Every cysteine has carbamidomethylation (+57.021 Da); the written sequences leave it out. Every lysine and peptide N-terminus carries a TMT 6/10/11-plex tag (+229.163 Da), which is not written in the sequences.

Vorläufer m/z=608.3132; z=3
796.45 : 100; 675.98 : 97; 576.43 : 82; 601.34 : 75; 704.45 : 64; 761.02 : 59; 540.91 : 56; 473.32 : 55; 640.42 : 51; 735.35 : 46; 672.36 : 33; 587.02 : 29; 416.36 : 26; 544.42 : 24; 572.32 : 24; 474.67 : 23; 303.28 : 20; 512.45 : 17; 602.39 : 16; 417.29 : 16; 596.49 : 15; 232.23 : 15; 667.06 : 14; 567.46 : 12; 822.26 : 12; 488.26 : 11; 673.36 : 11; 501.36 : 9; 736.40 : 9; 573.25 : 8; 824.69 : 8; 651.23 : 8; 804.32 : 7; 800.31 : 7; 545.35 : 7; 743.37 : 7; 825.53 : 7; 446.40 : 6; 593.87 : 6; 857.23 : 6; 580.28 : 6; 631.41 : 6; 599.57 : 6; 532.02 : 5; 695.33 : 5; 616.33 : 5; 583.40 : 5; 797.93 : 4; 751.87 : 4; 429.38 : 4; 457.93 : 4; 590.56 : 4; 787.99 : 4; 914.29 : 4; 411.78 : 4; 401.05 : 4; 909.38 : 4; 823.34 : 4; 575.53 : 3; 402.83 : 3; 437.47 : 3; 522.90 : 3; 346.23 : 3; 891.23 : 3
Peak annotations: 232.23 -> y2 | 303.28 -> y3 | 416.36 -> y4 | 473.32 -> y5 | 544.42 -> y6 | 601.34 -> y7 | 672.36 -> y8 | 743.37 -> y9 | 800.31 -> y10 | 429.38 -> y11²⁺ | 457.93 -> y12²⁺ | 572.32 -> b4 | 735.35 -> b5 | 822.26 -> b6 | 909.38 -> b7 | 512.45 -> b9²⁺ | 540.91 -> b10²⁺ | 576.43 -> b11²⁺ | 640.42 -> b13²⁺ | 675.98 -> b14²⁺ | 704.45 -> b15²⁺ | 761.02 -> b16²⁺ | 796.45 -> b17²⁺ | 583.40 -> y7-H2O | 567.46 -> b11-H2O²⁺ | 667.06 -> b14-H2O²⁺ | 501.36 -> b3 or y13²⁺ | 545.35 -> y6 isotope | 573.25 -> b4 isotope | 602.39 -> y7 isotope | 673.36 -> y8 isotope | 736.40 -> b5 isotope | 823.34 -> b6 isotope
First choice: EAAAYSSGGGAAGAGLAGR - firm, 99%
Modified residues: only the fixed ones; Elemental formula: C73[13C]4H124N23[15N]O27; Precursor error: +0.3 ppm; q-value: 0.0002; Protein: Transcription factor GATA-4 (GATA4, P43694); Protein positions: 128-146; Neutral mass: 1821.918 Da; Residues the ladder does not order: E1-A4, G18-R19

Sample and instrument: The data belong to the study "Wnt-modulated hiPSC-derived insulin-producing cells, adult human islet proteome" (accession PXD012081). Organism of origin: Homo sapiens. Sample details: run type: fraction series; material: hiPSC-derived pancreatic endocrine cells and adult pancreatic islets (mixed in TMT pool); extract: basic pH reversed-phase peptide fraction. Peptides were generated by digestion with trypsin. Measured on Orbitrap Fusion (CID). Low-resolution MS/MS; allow 0.5 m/z on fragment masses.